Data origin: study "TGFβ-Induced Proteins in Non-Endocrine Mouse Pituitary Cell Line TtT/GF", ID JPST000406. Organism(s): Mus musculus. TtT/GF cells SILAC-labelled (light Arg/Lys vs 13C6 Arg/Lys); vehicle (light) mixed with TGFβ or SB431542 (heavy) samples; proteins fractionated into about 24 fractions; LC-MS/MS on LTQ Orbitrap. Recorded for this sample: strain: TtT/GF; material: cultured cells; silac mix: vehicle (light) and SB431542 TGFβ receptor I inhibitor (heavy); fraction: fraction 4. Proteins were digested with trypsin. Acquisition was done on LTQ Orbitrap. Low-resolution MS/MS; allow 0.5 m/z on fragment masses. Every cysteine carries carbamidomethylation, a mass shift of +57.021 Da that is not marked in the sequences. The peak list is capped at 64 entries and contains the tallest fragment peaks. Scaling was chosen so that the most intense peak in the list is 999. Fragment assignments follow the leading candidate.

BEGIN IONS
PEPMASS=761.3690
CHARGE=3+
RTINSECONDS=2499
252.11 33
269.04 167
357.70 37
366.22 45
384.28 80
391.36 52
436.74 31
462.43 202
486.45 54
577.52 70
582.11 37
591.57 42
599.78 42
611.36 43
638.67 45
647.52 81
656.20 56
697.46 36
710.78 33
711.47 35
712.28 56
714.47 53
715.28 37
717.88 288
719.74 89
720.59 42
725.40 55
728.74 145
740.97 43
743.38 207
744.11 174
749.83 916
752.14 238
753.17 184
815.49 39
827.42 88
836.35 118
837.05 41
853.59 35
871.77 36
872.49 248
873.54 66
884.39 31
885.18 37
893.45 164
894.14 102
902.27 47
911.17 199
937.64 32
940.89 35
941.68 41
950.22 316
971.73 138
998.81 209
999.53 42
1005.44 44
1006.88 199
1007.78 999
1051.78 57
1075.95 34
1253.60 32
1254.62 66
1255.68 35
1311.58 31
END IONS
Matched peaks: 391.36 -> y(3), 462.43 -> y(4), 577.52 -> y(5), 714.47 -> y(6), 815.49 -> y(7), 872.49 -> y(8), 971.73 -> y(9), 728.74 -> y(13)^2, 836.35 -> y(15)^2, 893.45 -> y(16)^2, 950.22 -> y(17)^2, 1007.78 -> y(18)^2, 717.88 -> y(19)^3, 269.04 -> b(2), 384.28 -> b(3), 611.36 -> b(5), 827.42 -> b(7), 1311.58 -> b(11), 853.59 -> b(15)^2, 911.17 -> b(16)^2, 1051.78 -> b(19)^2, 719.74 -> y(13)-H2O^2, 998.81 -> y(18)-H2O^2, 366.22 -> b(3)-H2O, 647.52 -> b(11)-H2O^2, 873.54 -> y(8)+i
Matches: {"MHDLNTDQENLVGTHDAPIR(+6)": "firm"}
Modifications: a heavy SILAC label on R20 | Monoisotopic mass: 2281.0853 Da | Matched intensity: 55% | Backbone bonds with an ion: 14 of 19 | Protein: Mitotic checkpoint protein BUB3 (Bub3, Q9WVA3) | Organism: Mus musculus | Residues whose order the peaks leave open: T6-D7, Q8-L11, P18-I19